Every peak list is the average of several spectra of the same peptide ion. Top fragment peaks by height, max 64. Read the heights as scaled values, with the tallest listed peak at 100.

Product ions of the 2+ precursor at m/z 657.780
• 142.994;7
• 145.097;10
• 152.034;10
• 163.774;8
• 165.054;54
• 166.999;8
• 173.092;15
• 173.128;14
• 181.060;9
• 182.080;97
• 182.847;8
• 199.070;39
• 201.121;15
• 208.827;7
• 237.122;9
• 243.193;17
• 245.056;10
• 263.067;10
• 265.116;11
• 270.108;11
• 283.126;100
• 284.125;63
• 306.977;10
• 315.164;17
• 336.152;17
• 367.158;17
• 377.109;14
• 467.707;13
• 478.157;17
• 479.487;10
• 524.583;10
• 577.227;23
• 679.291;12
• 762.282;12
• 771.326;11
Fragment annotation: y1 +Y (182.080), y2 +T (283.126), b2 +VT (201.121), b3 +N (315.164), b5 +M(+15.99)D (577.227), y2-H2O (265.116), y3-H2O (336.152), a2 (173.128), TA-CO internal (145.097), TA internal (173.092), M(+15.99)D internal (263.067), DPA internal (284.125), NM(+15.99)D internal (377.109), TNM(+15.99)D internal (478.157)
Rank 1: VTNM(+15.99)DPADTATY (high, 90%)
Formula: C54H83N13O23S
Calculated mass: 1313.5445 Da
Explained intensity: 59%
Bonds covered: 5 of 11
Residues the ladder does not order: V1-T2, M4-D5, P6-A10

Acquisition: How were the ions fragmented? By HCD.